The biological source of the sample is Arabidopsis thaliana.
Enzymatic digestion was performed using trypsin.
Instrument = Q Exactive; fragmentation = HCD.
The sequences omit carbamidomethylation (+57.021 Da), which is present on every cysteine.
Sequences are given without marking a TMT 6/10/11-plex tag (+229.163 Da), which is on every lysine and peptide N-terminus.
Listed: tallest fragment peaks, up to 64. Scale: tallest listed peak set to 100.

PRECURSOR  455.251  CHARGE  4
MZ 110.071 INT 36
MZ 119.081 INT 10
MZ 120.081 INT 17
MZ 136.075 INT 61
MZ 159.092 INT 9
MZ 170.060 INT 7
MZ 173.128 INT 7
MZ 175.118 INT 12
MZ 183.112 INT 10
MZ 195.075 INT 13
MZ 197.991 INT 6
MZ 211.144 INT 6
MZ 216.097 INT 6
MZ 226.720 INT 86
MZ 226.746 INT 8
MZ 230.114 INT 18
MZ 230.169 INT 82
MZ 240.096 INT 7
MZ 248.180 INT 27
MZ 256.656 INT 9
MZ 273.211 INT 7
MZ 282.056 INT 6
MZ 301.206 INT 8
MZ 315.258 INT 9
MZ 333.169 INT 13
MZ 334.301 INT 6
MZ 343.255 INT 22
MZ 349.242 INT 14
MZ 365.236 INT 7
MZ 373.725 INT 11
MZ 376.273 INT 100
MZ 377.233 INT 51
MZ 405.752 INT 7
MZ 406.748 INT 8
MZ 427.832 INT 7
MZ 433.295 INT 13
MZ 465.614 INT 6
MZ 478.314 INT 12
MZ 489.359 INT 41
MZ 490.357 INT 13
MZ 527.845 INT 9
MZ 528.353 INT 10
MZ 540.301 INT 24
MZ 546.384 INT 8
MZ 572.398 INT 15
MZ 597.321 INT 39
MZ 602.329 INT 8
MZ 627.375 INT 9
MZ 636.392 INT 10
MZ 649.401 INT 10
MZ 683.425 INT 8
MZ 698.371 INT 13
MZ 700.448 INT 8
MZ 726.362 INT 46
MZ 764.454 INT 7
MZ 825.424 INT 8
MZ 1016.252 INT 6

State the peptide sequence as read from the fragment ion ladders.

The 4+ precursor ion, m/z 455.251, has neutral mass 1816.975 Da.

y ladder as read from the C-terminus, with water plus a proton (19.018) as the base:
y1 376.273: +357.255 = K(+229.16)
y2 489.359: +113.086 = L/I
y3 636.392: +147.033 = M(+15.99)
y4 764.454: +128.062 = Q
Step from the final y ion to the whole peptide (MH+): 1053.53 = unidentified residues

b series, N-terminal residue first, counted from a proton (1.007):
b1 377.233: +376.226 = F with the terminal +229.16
b2 540.301: +163.068 = Y
b3 597.321: +57.020 = G
b4 726.362: +129.041 = E
b5 825.424: +99.062 = V

From b 825.424, y 764.454 and the neutral mass: 229.11 = a gap that fits Q + T (order open)

Together the steps give FYGEV<229.11>QM(+15.99)LK, with each open stretch written as its mass. Mass does not tell L from I, so L stands for either.

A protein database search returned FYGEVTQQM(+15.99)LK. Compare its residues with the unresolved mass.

- TQ: calculated 229.106, observed 229.11
Peptide mass: 1816.980 Da (calculated).

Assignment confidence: firm
Fragment assignments: y1 at 376.27, y2 at 489.36, y3 at 636.39, y4 at 764.45, b1 at 377.23, b2 at 540.30, b3 at 597.32, b4 at 726.36, b5 at 825.42, y3-CH4SO at 572.40, y4-CH4SO at 700.45, y8-H2O^2+ at 602.33, a1 at 349.24, a4 at 698.37, TQ internal at 230.11, immonium F at 120.08, immonium Y at 136.08, cleaved tag at 230.17, y2 isotope at 490.36